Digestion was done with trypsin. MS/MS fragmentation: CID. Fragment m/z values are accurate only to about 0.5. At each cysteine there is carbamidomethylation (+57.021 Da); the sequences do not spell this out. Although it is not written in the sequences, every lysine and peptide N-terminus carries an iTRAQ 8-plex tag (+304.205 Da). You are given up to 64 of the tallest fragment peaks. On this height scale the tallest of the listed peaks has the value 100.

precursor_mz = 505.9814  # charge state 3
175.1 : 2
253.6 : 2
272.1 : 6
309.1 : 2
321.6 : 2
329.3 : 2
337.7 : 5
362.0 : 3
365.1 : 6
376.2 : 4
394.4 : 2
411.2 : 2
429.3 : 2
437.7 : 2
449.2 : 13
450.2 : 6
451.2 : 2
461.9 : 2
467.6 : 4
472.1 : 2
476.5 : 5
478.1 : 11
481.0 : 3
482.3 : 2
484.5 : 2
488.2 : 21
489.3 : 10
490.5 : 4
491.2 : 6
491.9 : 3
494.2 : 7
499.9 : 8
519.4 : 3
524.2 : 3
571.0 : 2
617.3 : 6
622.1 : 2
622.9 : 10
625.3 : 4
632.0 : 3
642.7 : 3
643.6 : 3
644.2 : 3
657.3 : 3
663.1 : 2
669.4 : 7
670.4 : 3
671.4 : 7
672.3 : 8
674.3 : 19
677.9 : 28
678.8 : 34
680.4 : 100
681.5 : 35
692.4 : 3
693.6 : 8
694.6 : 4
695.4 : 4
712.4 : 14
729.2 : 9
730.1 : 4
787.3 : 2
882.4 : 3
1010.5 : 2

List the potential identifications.
1) ALQGISTLRPR	0.99

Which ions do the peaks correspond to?
175.1 [y1+], 272.1 [y2+], 376.2 [b1+], 411.2 [y3-NH3+], 488.2 [b7++], 617.3 [b3+], 622.9 [b9++], 657.3 [b4-NH3+], 671.4 [b10++], 674.3 [b4+], 712.4 [y6-NH3+], 729.2 [y6+], 730.1 [y6+ isotope]

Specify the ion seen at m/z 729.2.
The identity of the m/z 729.2 peak is y6+: the last 6 residues (STLRPR), charge 1+.